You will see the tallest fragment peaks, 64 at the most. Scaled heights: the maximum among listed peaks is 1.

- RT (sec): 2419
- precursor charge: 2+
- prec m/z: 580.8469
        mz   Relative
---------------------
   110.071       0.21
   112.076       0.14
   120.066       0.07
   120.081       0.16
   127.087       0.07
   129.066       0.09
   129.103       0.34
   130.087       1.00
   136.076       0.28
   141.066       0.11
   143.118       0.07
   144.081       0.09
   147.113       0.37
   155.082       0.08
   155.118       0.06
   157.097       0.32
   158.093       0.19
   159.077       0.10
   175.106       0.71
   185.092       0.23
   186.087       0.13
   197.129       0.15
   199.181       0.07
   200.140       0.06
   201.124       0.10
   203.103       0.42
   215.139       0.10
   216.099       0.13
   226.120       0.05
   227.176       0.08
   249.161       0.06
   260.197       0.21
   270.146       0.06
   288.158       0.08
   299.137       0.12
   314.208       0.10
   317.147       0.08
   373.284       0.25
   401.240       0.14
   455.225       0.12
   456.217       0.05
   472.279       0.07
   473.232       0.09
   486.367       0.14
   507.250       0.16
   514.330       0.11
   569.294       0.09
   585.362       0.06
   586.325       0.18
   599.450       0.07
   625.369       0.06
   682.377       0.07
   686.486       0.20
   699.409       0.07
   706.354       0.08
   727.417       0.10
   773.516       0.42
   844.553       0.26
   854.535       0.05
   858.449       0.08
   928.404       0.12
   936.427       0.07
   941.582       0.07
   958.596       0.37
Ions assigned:
- y1, 147.113
- y2, 260.197
- y3, 373.284
- y4, 486.367
- y5, 599.450
- y6, 686.486
- y7, 773.516
- y8, 844.553
- y9, 958.596
- b2, 203.103
- b3, 317.147
- y1-H2O, 129.103
- y1-NH3, 130.087
- b2-H2O, 185.092
- b3-H2O, 299.137
- a2, 175.106
- int(AS-H2O), 141.066
- int(NA-CO), 158.093
- int(AS), 159.077
- int(NA), 186.087
- int(LI-CO), 199.181
- int(SL), 201.124
- int(TN), 216.099
- int(LI), 227.176
- int(SSL-H2O), 270.146
- int(SSL), 288.158
- int(SLI), 314.208
- int(SSLI), 401.240
Assignment: TTNASSLILIK 99%
Modified residues: none
Elemental formula: C51H93N13O17
Monoisotopic mass: 1159.6812 Da
Intensity explained: 63%
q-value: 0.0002
Observed mass: 1159.679 Da
Stretches of unproven order: none

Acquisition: Cleaved with trypsin. Fragmentation: HCD.